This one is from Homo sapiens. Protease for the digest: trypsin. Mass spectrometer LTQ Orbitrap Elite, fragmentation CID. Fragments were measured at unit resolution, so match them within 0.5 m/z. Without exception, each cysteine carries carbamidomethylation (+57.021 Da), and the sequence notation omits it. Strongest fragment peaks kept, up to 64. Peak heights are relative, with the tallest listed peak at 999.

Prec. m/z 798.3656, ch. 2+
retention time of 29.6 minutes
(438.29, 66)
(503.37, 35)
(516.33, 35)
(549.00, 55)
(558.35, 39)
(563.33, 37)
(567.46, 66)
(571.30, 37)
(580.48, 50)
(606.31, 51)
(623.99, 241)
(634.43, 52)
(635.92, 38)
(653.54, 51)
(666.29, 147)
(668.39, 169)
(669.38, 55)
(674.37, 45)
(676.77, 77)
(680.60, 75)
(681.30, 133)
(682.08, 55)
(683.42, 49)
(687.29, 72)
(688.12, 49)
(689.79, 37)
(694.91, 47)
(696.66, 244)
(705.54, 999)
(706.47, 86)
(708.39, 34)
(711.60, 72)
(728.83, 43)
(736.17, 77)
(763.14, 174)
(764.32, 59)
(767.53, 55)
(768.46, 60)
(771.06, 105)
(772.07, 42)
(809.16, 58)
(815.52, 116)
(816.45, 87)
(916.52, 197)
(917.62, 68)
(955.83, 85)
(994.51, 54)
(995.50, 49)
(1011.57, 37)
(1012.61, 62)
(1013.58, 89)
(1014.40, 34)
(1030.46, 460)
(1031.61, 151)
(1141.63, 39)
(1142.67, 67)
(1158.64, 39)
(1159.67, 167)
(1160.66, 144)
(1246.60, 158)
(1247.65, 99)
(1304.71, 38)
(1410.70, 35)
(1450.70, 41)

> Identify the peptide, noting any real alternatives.
ADYSENTFTEYKK (99%)

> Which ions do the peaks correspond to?
705.54 = y11²⁺, 1030.46 = y8, 696.66 = y11-H2O²⁺, 623.99 = y10²⁺, 916.52 = y7, 763.14 = y12²⁺ or b7-H2O, 668.39 = y5, 1159.67 = y9, 1246.60 = y10, 1031.61 = y8 13C, 1160.66 = y9 13C, 815.52 = y6, 1247.65 = y10 13C, 1013.58 = y8-NH3, 917.62 = y7 13C, 1142.67 = y9-NH3, 567.46 = y4, 438.29 = y3, 669.38 = y5 13C, 580.48 = y9²⁺, 1158.64 = b10, 1011.57 = b9-H2O, 1014.40 = y8-NH3 13C

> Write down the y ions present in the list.
y3, y4, y5, y6, y7, y8, y9, y10 and y11.

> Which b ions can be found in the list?
b10.

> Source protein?
Vitamin D-binding protein (GC, P02774), residues 408 to 420; the same sequence is also encoded elsewhere (other genes: 1).

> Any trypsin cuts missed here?
1; cleavage was missed after K12.